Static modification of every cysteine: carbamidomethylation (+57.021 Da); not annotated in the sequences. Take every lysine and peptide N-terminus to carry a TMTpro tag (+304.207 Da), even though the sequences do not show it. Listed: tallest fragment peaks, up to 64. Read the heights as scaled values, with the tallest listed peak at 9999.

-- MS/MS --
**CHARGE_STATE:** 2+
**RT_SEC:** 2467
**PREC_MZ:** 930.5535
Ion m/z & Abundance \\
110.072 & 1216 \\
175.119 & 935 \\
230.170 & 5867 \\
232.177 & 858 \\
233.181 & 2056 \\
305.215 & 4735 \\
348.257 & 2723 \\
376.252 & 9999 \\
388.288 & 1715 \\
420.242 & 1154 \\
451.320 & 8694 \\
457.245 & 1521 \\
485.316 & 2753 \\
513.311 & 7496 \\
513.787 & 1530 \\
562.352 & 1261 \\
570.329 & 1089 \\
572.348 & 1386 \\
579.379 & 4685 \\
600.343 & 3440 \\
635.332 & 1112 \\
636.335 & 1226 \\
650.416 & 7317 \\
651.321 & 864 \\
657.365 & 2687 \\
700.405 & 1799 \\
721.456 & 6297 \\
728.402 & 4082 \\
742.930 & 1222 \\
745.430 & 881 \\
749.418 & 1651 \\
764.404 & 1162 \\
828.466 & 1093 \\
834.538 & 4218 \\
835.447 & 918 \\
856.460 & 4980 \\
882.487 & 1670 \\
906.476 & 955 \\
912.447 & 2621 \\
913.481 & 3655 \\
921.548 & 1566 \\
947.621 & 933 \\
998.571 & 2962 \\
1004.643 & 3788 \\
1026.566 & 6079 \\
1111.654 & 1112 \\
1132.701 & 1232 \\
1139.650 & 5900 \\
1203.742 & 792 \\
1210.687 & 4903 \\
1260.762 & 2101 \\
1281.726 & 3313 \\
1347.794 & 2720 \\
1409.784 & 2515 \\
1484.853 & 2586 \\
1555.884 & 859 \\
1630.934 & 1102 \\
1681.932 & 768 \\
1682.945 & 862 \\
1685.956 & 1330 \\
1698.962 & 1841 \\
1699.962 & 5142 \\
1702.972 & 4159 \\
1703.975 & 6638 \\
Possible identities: {"AHSGAQGLLAAQK": "99%"}
Explained intensity: 73%; Cleavages seen: 12 of 12; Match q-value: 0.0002; Precursor neutral mass: 1859.092 Da
Fragment annotation:
H immonium 110.072
whole tag 305.215
a1 348.257
b1 376.252
y1 451.320
b7++ 457.245
a2 485.316
b2 513.311
b8++ 513.787
y2-NH3 562.352
b9++ 570.329
a3 572.348
y2 579.379
b3 600.343
y3 650.416
b4 657.365
a5 700.405
y4 721.456
b5 728.402
y12++ 742.930
a6 828.466
y5 834.538
b6 856.460
b7 913.481
prec-H2O++ 921.548
y6 947.621
a8 998.571
y7 1004.643
b8 1026.566
a9 1111.654
y8 1132.701
b9 1139.650
y9 1203.742
b10 1210.687
y10 1260.762
b11 1281.726
y11 1347.794
b12 1409.784
y12 1484.853

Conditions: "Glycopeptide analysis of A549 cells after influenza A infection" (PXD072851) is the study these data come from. Sample conditions: organism: Homo sapiens; influenza A virus; strain: A549; material: cells; fraction: F13. The peptides come from proteins digested with trypsin. Frag. method: HCD.